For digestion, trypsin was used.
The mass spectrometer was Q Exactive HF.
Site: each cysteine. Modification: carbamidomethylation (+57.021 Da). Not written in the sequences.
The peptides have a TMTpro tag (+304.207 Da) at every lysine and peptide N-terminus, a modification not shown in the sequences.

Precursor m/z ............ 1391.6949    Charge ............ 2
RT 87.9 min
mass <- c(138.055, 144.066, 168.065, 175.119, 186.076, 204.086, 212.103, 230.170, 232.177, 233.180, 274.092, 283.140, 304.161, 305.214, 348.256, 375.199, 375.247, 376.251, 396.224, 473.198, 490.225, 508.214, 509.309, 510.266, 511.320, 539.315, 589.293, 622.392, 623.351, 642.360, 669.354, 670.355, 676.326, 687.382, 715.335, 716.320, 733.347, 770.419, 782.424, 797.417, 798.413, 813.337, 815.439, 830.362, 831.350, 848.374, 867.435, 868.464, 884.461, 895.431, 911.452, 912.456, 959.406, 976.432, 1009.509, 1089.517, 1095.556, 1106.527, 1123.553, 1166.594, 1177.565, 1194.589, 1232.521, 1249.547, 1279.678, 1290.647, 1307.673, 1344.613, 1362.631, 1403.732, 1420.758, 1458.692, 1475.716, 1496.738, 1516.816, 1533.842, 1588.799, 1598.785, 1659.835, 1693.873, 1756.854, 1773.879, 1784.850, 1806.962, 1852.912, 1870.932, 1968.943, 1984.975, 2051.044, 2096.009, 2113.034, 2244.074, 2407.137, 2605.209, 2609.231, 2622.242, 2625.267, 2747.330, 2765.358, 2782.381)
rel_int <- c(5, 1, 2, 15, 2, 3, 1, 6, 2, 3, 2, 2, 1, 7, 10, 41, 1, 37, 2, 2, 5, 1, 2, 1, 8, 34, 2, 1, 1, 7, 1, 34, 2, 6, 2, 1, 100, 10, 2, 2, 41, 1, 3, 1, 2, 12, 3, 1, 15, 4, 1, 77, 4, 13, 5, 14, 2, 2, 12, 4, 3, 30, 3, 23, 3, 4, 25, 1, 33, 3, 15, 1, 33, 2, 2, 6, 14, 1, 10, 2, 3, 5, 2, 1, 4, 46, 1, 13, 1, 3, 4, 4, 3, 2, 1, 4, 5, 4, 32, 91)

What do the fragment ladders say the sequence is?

The precursor sits at m/z 1391.6949 with charge 2+, so the neutral mass is 2781.375 Da.

y series, read from the C-terminus, starting from water plus a proton (19.018):
y1 175.119: +156.101 = R
y2 304.161: +129.042 = E
y3 375.199: +71.038 = A
y4 490.225: +115.026 = D
y5 589.293: +99.068 = V
y6 676.326: +87.033 = S
y7 733.347: +57.021 = G
y8 848.374: +115.027 = D
y9 976.432: +128.058 = Q
y10 1089.517: +113.085 = L/I
y11 1249.547: +160.030 = C(+57.02)
y12 1362.631: +113.084 = L/I
y13 1475.716: +113.085 = L/I
y14 1588.799: +113.083 = L/I
y15 1659.835: +71.036 = A
y16 1773.879: +114.044 = N
y17 1870.932: +97.053 = P
y18 1984.975: +114.043 = N
y19 2113.034: +128.059 = Q
y20 2244.074: +131.040 = M
y21 2407.137: +163.063 = Y
From the final y ion to the full peptide (MH+): 375.25 = A with the terminal +304.21

b-ion series, N-terminus onward, starting at 1.007 (a proton):
b1 376.251: +375.244 = A with the terminal +304.21
b2 539.315: +163.064 = Y
b3 670.355: +131.040 = M
b4 798.413: +128.058 = Q
b5 912.456: +114.043 = N
b6 1009.509: +97.053 = P
b7 1123.553: +114.044 = N
b8 1194.589: +71.036 = A
b9 1307.673: +113.084 = L/I
b10 1420.758: +113.085 = L/I
b11 1533.842: +113.084 = L/I
b12 1693.873: +160.031 = C(+57.02)
b13 1806.962: +113.089 = L/I

We match the spectrum to AYMQNPNAIILCIQDGSVDAER, calculated mass 2781.375 Da. The ladders do not distinguish L from I.

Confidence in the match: almost certain
Annotated peaks: 175.119 y1, 212.103 internal-NP, 283.140 internal-PNA, 304.161 y2, 305.214 cleaved tag, 348.256 a1, 375.199 y3, 376.251 b1, 396.224 internal-PNAI, 473.198 y4-NH3, 490.225 y4, 509.309 internal-PNAII, 511.320 a2, 539.315 b2, 589.293 y5, 622.392 internal-PNAIIL, 642.360 a3, 670.355 b3, 676.326 y6, 715.335 y7-H2O, 716.320 y7-NH3, 733.347 y7, 770.419 a4, 798.413 b4, 830.362 y8-H2O, 831.350 y8-NH3, 848.374 y8, 884.461 a5, 895.431 b5-NH3, 912.456 b5, 959.406 y9-NH3, 976.432 y9, 1009.509 b6, 1089.517 y10, 1095.556 a7, 1106.527 b7-NH3, 1123.553 b7, 1166.594 a8, 1177.565 b8-NH3, 1194.589 b8, 1232.521 y11-NH3, 1249.547 y11, 1279.678 a9, 1290.647 b9-NH3, 1307.673 b9, 1344.613 y12-H2O, 1362.631 y12, 1403.732 b10-NH3, 1420.758 b10, 1458.692 y13-NH3, 1475.716 y13, 1516.816 b11-NH3, 1533.842 b11, 1588.799 y14, 1659.835 y15, 1693.873 b12, 1756.854 y16-NH3, 1773.879 y16, 1806.962 b13, 1852.912 y17-H2O, 1870.932 y17, 1984.975 y18, 2096.009 y19-NH3, 2113.034 y19, 2244.074 y20, 2407.137 y21, 2782.381 prec